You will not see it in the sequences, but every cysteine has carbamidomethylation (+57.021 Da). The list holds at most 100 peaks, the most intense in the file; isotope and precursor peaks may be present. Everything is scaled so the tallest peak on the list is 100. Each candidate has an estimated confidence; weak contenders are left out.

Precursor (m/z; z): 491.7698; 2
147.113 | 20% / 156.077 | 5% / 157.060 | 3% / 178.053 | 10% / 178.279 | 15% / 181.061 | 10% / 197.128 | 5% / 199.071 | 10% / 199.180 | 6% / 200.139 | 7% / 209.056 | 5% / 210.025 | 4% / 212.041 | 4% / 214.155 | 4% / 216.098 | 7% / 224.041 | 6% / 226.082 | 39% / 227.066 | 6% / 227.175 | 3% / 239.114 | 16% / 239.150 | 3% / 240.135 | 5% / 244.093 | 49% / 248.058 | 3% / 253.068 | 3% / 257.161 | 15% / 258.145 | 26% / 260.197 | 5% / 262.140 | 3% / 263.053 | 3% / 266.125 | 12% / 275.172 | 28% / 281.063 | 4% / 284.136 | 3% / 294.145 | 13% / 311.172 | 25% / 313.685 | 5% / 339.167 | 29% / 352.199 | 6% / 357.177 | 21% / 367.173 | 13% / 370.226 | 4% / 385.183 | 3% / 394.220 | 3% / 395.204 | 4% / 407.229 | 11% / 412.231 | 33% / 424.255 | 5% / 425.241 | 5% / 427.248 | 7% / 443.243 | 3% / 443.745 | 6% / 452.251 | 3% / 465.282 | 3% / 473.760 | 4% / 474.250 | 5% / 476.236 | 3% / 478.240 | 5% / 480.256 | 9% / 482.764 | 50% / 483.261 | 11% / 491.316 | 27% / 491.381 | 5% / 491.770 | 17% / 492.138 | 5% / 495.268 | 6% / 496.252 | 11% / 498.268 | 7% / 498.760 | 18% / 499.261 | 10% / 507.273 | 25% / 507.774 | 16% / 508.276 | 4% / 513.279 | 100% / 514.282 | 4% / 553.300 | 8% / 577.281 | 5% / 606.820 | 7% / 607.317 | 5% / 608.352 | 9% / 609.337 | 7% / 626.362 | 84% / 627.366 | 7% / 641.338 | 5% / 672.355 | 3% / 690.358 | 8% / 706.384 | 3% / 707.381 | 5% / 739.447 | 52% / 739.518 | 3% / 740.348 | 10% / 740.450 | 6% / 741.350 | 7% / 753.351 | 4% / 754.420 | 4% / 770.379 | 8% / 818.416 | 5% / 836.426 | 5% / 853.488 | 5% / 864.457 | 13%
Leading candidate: ENLLTHQK
Posterior probability: 80%
Runners-up: ENLITHQK 20%
The I/L forms fit the peaks equally well.
Neutral mass: 981.525 Da
Assignments under the best match:
  147.11 y1
  199.18 int(LL-CO)
  216.10 a2
  226.08 b2-H2O
  227.07 b2-NH3
  227.18 int(LL)
  239.11 int(TH)
  244.09 b2
  257.16 y2-H2O
  258.15 y2-NH3
  266.13 int(HQ)
  275.17 y2
  313.69 y5++
  339.17 b3-H2O
  352.20 int(LTH)
  357.18 b3
  367.17 int(THQ)
  370.23 y6++
  394.22 y3-H2O
  395.20 y3-NH3
  412.23 y3
  427.25 y7++
  452.25 b4-H2O
  465.28 int(LLTH)
  480.26 int(LTHQ)
  482.76 p-H2O++
  491.77 p++
  495.27 y4-H2O
  496.25 y4-NH3
  513.28 y4
  514.28 y4 M+1
  553.30 b5-H2O
  608.35 y5-H2O
  609.34 y5-NH3
  626.36 y5
  627.37 y5 M+1
  690.36 b6-H2O
  739.45 y6
  740.45 y6 M+1
  818.42 b7-H2O
  836.43 b7
  853.49 y7

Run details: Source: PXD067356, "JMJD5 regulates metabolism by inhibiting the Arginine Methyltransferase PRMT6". The study's record names Homo sapiens and Mus musculus. Peptides were produced with trypsin as the protease. Fragmentation by HCD; spectra measured on Orbitrap Fusion Lumos.